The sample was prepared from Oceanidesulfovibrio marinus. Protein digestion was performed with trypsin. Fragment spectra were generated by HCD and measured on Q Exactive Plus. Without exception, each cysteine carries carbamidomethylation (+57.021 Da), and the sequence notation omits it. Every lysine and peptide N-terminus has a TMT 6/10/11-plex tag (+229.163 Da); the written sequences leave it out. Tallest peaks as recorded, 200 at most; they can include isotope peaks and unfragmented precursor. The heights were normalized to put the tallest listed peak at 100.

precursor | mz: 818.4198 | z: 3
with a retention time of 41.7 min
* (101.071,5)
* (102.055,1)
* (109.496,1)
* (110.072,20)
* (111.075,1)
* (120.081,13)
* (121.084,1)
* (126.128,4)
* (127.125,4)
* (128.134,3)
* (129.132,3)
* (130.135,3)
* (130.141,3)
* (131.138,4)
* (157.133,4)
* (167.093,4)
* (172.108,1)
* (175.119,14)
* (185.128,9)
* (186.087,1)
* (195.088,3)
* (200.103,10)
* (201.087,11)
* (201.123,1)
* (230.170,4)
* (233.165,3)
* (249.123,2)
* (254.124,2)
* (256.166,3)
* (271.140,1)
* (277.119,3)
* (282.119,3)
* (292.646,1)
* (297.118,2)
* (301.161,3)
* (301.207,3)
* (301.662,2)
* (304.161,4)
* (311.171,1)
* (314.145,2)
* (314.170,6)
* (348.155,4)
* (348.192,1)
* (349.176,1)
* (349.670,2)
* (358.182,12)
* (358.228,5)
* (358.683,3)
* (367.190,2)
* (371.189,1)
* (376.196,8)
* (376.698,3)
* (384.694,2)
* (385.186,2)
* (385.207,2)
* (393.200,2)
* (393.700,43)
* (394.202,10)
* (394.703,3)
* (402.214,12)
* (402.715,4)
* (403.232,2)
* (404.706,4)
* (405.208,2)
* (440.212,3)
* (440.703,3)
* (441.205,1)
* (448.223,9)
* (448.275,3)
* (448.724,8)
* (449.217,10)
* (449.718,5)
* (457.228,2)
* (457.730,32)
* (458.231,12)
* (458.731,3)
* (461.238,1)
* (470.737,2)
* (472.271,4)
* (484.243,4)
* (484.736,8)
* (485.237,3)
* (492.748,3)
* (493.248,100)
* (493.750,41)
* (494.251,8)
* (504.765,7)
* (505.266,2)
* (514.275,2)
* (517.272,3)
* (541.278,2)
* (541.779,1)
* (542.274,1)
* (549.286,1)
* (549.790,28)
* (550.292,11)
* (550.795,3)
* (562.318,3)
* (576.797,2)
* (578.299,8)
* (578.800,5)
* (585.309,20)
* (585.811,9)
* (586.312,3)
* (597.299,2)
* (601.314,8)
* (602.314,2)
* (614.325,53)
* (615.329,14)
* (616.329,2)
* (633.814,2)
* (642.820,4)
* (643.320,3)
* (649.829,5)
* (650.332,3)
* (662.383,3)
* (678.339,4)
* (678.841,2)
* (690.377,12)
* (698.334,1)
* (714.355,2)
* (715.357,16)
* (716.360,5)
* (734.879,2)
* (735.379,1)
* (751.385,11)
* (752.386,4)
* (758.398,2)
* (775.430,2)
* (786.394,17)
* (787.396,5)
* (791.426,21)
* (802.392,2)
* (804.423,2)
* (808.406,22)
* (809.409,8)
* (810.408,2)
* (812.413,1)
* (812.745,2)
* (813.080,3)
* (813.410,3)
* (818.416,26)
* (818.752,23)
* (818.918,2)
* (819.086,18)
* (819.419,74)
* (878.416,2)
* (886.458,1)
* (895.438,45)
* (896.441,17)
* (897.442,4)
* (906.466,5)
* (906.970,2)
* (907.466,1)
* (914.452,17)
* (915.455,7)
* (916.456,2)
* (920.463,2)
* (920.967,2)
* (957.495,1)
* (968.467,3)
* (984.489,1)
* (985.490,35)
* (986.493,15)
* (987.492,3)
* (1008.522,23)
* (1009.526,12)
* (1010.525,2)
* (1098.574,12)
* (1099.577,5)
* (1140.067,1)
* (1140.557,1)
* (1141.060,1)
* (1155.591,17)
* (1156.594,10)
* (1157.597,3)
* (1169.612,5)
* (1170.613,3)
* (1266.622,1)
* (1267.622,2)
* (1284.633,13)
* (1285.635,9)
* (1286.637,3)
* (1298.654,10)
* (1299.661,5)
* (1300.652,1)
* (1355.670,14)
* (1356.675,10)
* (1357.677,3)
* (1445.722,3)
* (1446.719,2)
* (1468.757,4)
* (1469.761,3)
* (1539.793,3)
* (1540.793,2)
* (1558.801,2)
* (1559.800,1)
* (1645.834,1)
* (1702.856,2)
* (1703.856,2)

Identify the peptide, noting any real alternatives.
QNENAQALAEFLSGHPNVER (confidence 0.99)

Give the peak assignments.
mz,ion
614.325,y5
895.438,y8
985.490,b7
818.416,p+++
1008.522,y9
818.752,p+++ iso1
808.406,y7
110.072,imm H
819.086,p+++ iso2
914.452,b6
1155.591,y10
786.394,b5
896.441,y8 iso1
715.357,b4
986.493,b7 iso1
1355.670,y12
175.119,y1
615.329,y5 iso1
1284.633,y11
120.081,imm F
1098.574,b8
1009.526,y9 iso1
201.087,internal AE
751.385,y6
200.103,internal AQ
1356.675,y12 iso1
1156.594,y10 iso1
1298.654,b10
1285.635,y11 iso1
448.223,y8++
185.128,internal AL
601.314,b3
578.299,y10++
809.409,y7 iso1
448.724,y8++ iso1
376.196,y6++
915.455,b6 iso1
504.765,y9++
314.170,internal LAE
578.800,y10++ iso1
1169.612,b9
716.360,b4 iso1
358.228,b1
1099.577,b8 iso1
787.396,b5 iso1
1299.661,b10 iso1
101.071,imm Q
472.271,b2
230.170,cleaved tag
1468.757,y13
157.133,internal AL-CO
127.125,reporter ion
131.138,reporter ion
897.442,y8 iso2
126.128,reporter ion
348.155,internal AEF
642.820,y11++
678.339,y12++
167.093,internal GH-CO
304.161,y2
404.706,y7++
752.386,y6 iso1
256.166,internal ALA
987.492,b7 iso2
813.080,p-NH3+++ iso1
128.134,reporter ion
130.135,reporter ion
643.320,y11++ iso1
376.698,y6++ iso1
277.119,internal EF
1469.761,y13 iso1
130.141,reporter ion
282.119,internal SGH
517.272,y4
1357.677,y12 iso2
968.467,b7-NH3
1286.637,y11 iso2
1445.722,b11
129.132,reporter ion
195.088,internal GH
1157.597,y10 iso2
1170.613,b9 iso1
813.410,p-NH3+++ iso2
440.212,internal PNVE
1539.793,y14
597.299,y5-NH3
734.879,y13++
812.745,p-NH3+++
1010.525,y9 iso2
505.266,y9++ iso1
920.463,b15++
920.967,b15++ iso1
878.416,y8-NH3
678.841,y12++ iso1
249.123,internal EF-CO
403.232,y3
602.314,b3 iso1
385.186,internal NAQA
385.207,internal ALAE
314.145,internal NAQ
758.398,a5
1540.793,y14 iso1
1703.856,b14 iso1
616.329,y5 iso2
1558.801,b12
1446.719,b11 iso1
1702.856,b14
916.456,b6 iso2
633.814,y11-H2O++
405.208,y7++ iso1
1267.622,y11-H2O iso1
810.408,y7 iso2
367.190,y6-H2O++
1140.067,b19++
102.055,imm E
1559.800,b12 iso1
735.379,y13++ iso1
957.495,a7
121.084,imm F iso1
812.413,p-H2O+++
201.123,internal LS
271.140,internal AQA
172.108,internal AQ-CO
1266.622,y11-H2O
1645.834,b13
311.171,internal PNV
348.192,internal FLS
186.087,internal NA
886.458,a6
698.334,b4-NH3
461.238,internal LAEF
111.075,imm H iso1